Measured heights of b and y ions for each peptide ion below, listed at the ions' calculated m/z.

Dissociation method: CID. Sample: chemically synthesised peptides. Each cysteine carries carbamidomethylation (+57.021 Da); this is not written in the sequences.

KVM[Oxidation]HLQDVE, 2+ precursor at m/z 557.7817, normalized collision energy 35
{247.129, 4} <y2> | {362.156, 1} <y3> | {375.206, 2} <b3> | {377.207, 4} <b6^2+> |
{434.721, 40} <b7^2+> | {484.255, 100} <b8^2+> | {490.214, 5} <y4> | {493.734, 2} <y8^2+> |
{512.265, 4} <b4> | {603.298, 2} <y5> | {625.349, 8} <b5> | {740.357, 5} <y6> |
{753.408, 10} <b6> | {868.435, 9} <b7> | {887.393, 4} <y7> | {967.503, 3} <b8> |
{986.461, 3} <y8>

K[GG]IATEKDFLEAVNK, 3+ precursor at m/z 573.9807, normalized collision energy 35
{261.156, 7} <y2> | {329.182, 2} <b5^2+> | {337.198, 2} <y6^2+> | {356.229, 15} <b2> |
{360.224, 4} <y3> | {393.229, 2} <b6^2+> | {410.732, 3} <y7^2+> | {427.266, 10} <b3> |
{431.261, 14} <y4> | {450.743, 15} <b7^2+> | {468.245, 2} <y8^2+> | {524.277, 12} <b8^2+> |
{528.314, 3} <b4> | {532.293, 12} <y9^2+> | {560.304, 28} <y5> | {596.814, 7} <y10^2+> |
{645.340, 11} <b10^2+> | {647.338, 19} <y11^2+> | {657.357, 9} <b5> | {673.388, 32} <y6> |
{680.859, 9} <b11^2+> | {682.856, 100} <y12^2+> | {730.393, 10} <b12^2+> | {739.398, 15} <y13^2+> |
{785.452, 6} <b6> | {787.415, 6} <b13^2+> | {820.456, 10} <y7> | {900.479, 3} <b7> |
{935.483, 9} <y8> | {1047.547, 1} <b8>

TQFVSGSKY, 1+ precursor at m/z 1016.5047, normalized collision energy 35
{310.176, 6} <y2> | {377.182, 43} <b3> | {397.208, 7} <y3> | {454.230, 23} <y4> |
{476.250, 21} <b4> | {541.262, 100} <y5> | {563.282, 18} <b5> | {620.304, 13} <b6> |
{640.330, 47} <y6> | {707.336, 39} <b7> | {787.398, 97} <y7> | {835.431, 33} <b8> |
{915.457, 3} <y8>

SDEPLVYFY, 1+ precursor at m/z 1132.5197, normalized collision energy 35
{542.246, 6} <b5> | {591.281, 4} <y4> | {641.314, 39} <b6> | {801.418, 21} <y6> |
{804.377, 52} <b7> | {930.461, 38} <y7> | {951.446, 100} <b8>

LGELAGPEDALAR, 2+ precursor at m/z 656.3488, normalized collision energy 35
{246.156, 2} <y2> | {300.155, 15} <b3> | {359.240, 2} <y3> | {386.203, 1} <y7^2+> |
{413.239, 10} <b4> | {414.714, 2} <y8^2+> | {430.277, 3} <y4> | {484.277, 25} <b5> |
{506.775, 2} <y10^2+> | {541.298, 11} <b6> | {545.304, 2} <y5> | {571.296, 2} <y11^2+> |
{599.807, 2} <y12^2+> | {638.351, 2} <b7> | {771.400, 31} <y7> | {828.421, 100} <y8> |
{882.420, 2} <b9> | {899.458, 38} <y9> | {1012.542, 7} <y10> | {1066.542, 2} <b11> |
{1137.579, 2} <b12>

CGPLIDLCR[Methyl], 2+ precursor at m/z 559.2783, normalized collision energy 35
{189.135, 2} <y1> | {218.059, 8} <b2> | {315.112, 6} <b3> | {349.165, 10} <y2> |
{428.196, 17} <b4> | {450.752, 71} <y7^2+> | {462.249, 17} <y3> | {479.263, 4} <y8^2+> |
{541.280, 47} <b5> | {577.276, 100} <y4> | {656.307, 8} <b6> | {690.360, 49} <y5> |
{769.391, 4} <b7> | {803.444, 5} <y6> | {900.497, 36} <y7> | {929.422, 3} <b8> |
{957.519, 3} <y8>

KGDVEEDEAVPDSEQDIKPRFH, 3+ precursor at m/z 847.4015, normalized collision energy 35
{301.151, 2} <b3> | {342.701, 3} <y5^2+> | {387.169, 1} <b7^2+> | {399.243, 15} <y6^2+> |
{400.219, 2} <b4> | {456.756, 3} <y7^2+> | {459.246, 2} <y3> | {520.785, 6} <y8^2+> |
{529.262, 4} <b5> | {556.299, 58} <y4> | {585.270, 3} <b11^2+> | {628.823, 32} <y10^2+> |
{642.783, 3} <b12^2+> | {658.304, 8} <b6> | {684.394, 23} <y5> | {686.299, 6} <b13^2+> |
{734.863, 100} <y12^2+> | {750.820, 3} <b14^2+> | {773.331, 19} <b7> | {784.397, 15} <y13^2+> |
{797.478, 16} <y6> | {814.850, 20} <b15^2+> | {819.915, 17} <y14^2+> | {872.363, 10} <b16^2+> |
{884.437, 16} <y15^2+> | {902.374, 10} <b8> | {912.505, 9} <y7> | {928.905, 2} <b17^2+> |
{941.950, 10} <y16^2+> | {973.411, 23} <b9> | {1006.471, 9} <y17^2+> | {1040.564, 9} <y8> |
{1041.479, 5} <b19^2+> | {1070.993, 10} <y18^2+> | {1072.479, 96} <b10> | {1119.530, 3} <b20^2+> |
{1120.527, 9} <y19^2+> | {1169.606, 4} <y9> | {1178.040, 6} <y20^2+> | {1193.064, 11} <b21^2+> |
{1206.551, 15} <y21^2+> | {1256.638, 3} <y10> | {1284.559, 18} <b12> | {1371.665, 4} <y11> |
{1468.718, 11} <y12> | {1500.634, 5} <b14> | {1743.719, 10} <b16> | {1856.803, 1} <b17>

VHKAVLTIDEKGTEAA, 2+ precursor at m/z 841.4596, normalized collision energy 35
{237.135, 3} <b2> | {365.230, 8} <b3> | {436.267, 10} <b4> | {448.204, 1} <y5> |
{517.754, 3} <y10^2+> | {535.335, 23} <b5> | {553.814, 4} <b10^2+> | {576.299, 8} <y6> |
{617.861, 1} <b11^2+> | {623.830, 5} <y12^2+> | {646.372, 1} <b12^2+> | {648.419, 29} <b6> |
{659.348, 2} <y13^2+> | {696.896, 5} <b13^2+> | {705.341, 27} <y7> | {723.396, 31} <y14^2+> |
{749.467, 16} <b7> | {761.417, 53} <b14^2+> | {791.925, 18} <y15^2+> | {796.936, 100} <b15^2+> |
{820.368, 26} <y8> | {862.551, 20} <b8> | {933.452, 18} <y9> | {977.578, 33} <b9> |
{1034.500, 35} <y10> | {1106.620, 7} <b10> | {1147.584, 38} <y11> | {1234.715, 8} <b11> |
{1246.652, 19} <y12> | {1291.737, 2} <b12> | {1317.690, 25} <y13> | {1392.785, 4} <b13> |
{1445.785, 15} <y14>

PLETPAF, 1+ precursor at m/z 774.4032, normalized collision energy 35
{334.176, 41} <y3> | {340.187, 14} <b3> | {435.224, 22} <y4> | {441.234, 100} <b4> |
{538.287, 7} <b5> | {564.266, 4} <y5> | {609.324, 69} <b6> | {677.350, 4} <y6>

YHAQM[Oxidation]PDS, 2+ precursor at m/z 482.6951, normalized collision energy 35
{221.077, 1} <y2> | {301.130, 7} <b2> | {318.130, 69} <y3> | {372.167, 4} <b3> |
{430.174, 56} <b7^2+> | {465.165, 32} <y4> | {500.225, 10} <b4> | {593.224, 2} <y5> |
{647.261, 100} <b5> | {664.261, 3} <y6> | {859.340, 4} <b7>

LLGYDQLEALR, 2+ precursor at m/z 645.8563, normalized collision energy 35
{227.175, 13} <b2> | {284.197, 6} <b3> | {288.203, 4} <y2> | {359.240, 15} <y3> |
{422.730, 2} <y7^2+> | {447.260, 4} <b4> | {488.283, 21} <y4> | {504.261, 1} <y8^2+> |
{532.772, 15} <y9^2+> | {562.287, 9} <b5> | {589.314, 24} <y10^2+> | {601.367, 16} <y5> |
{690.346, 4} <b6> | {729.425, 19} <y6> | {803.430, 6} <b7> | {844.452, 43} <y7> |
{932.472, 7} <b8> | {1003.509, 4} <b9> | {1007.516, 14} <y8> | {1064.537, 100} <y9> |
{1116.594, 6} <b10> | {1177.621, 2} <y10>